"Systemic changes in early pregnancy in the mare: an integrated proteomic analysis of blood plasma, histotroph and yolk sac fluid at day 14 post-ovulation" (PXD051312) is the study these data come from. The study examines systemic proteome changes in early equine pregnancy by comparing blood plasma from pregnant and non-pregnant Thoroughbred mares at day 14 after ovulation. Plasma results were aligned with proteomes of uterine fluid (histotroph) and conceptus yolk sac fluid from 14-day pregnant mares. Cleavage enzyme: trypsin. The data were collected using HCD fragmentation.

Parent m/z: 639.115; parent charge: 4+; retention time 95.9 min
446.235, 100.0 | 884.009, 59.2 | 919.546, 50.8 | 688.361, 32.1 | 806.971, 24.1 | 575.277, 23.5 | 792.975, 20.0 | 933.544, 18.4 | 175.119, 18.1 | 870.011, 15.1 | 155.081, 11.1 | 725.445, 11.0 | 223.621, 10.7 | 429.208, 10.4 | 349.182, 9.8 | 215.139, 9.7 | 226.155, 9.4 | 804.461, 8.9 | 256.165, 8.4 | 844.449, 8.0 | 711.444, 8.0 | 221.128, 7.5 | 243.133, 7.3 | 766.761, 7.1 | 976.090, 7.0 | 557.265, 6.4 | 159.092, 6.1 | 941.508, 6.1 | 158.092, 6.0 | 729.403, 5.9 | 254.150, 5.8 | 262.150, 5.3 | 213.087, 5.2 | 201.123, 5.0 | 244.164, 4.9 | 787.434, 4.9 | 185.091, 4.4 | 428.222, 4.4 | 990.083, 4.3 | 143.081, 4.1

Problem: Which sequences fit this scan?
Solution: AALLTGRLPVRMGLYPGVLEPSSR
Confidence: confident

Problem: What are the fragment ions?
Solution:
y1 +R 175.119
y2 +S 262.150
y3 +S 349.182
y4 +P 446.235
y4 2+ 223.621
y5 +E 575.277
y6 +L 688.361
y7 +V 787.434
y8 +G 844.449
y9 +P 941.508
y21 3+ 766.761
y22 3+ +L 804.461
b2 +AA 143.081
b3 +L 256.165
b14 2+ 725.445
b15 2+ +Y 806.971
b17 2+ +PG 884.009
b18 2+ +V 933.544
b19 2+ +L 990.083
y1-NH3 158.092
y4-H2O 428.222
y4-NH3 429.208
y5-H2O 557.265
PG internal 155.081
PS internal 185.091
LT internal 215.139
LE internal 243.133
PGV internal 254.150

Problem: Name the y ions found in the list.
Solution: y1, y2, y3, y4, y5, y6, y7, y8, y9, y21 and y22.

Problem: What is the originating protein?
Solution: Arylsulfatase A (ARSA, F7CJW5), residues 74 to 97.